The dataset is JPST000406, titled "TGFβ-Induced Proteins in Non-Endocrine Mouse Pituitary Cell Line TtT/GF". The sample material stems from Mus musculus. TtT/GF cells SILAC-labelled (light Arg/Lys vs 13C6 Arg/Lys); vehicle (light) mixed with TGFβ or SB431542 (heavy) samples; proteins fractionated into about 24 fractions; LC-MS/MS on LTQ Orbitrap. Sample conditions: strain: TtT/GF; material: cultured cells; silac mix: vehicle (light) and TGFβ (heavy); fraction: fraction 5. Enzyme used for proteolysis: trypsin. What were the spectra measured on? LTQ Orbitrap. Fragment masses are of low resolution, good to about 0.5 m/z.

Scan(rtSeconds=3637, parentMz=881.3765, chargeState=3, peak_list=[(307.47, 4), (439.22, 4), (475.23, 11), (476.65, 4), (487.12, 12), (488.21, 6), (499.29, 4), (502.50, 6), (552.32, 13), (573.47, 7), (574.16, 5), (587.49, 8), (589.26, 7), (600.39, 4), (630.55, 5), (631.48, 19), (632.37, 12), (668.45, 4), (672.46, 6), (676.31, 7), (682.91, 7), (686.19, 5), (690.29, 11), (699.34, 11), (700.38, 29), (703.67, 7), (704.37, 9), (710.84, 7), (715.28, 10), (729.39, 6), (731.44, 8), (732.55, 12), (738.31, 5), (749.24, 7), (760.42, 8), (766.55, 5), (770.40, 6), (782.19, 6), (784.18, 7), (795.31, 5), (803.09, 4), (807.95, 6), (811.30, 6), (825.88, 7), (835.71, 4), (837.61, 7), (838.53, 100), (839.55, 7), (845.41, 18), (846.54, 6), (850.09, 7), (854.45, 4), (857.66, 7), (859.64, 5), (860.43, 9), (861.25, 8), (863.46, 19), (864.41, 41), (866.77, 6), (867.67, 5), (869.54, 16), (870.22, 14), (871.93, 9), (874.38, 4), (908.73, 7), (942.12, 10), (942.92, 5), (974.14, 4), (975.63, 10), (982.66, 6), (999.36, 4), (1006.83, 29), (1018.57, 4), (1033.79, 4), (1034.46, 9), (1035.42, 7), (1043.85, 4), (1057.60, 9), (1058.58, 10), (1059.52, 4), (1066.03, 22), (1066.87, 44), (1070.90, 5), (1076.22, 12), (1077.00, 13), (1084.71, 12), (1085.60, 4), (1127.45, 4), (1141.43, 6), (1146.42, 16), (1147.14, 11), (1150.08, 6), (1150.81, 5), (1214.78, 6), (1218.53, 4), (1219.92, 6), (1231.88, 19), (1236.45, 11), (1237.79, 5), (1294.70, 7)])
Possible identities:
  FGFC[Carbamidomethyl]PM[Oxidation]AAHEEIC[Carbamidomethyl]TTNEGVMYR[Label:13C(6)]: probable, 90%
  FGFC[Carbamidomethyl]PMAAH[Oxidation]EEIC[Carbamidomethyl]TTNEGVMYR[Label:13C(6)]: unlikely, 5%
Same sequence; the site is what is uncertain.
Calculated monoisotopic mass: 2641.1165 Da | Mass error: -3.3 ppm | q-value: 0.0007 | Protein match: Fibronectin (Fn1, P11276) | Protein's organism: Mus musculus
Peak assignments (first sequence):
m/z 475.23: y3
m/z 631.48: y5
m/z 738.31: b6-H2O
m/z 760.42: y6
m/z 874.38: y7
m/z 942.12: b16++
m/z 975.63: y8
m/z 1006.83: b17++
m/z 1058.58: y9-H2O
m/z 1066.03: y18++
m/z 1084.71: b19++
m/z 1146.42: b10-H2O or y19++
m/z 1150.08: b20++
m/z 1218.53: y10-H2O
m/z 1231.88: b21++
m/z 1236.45: y10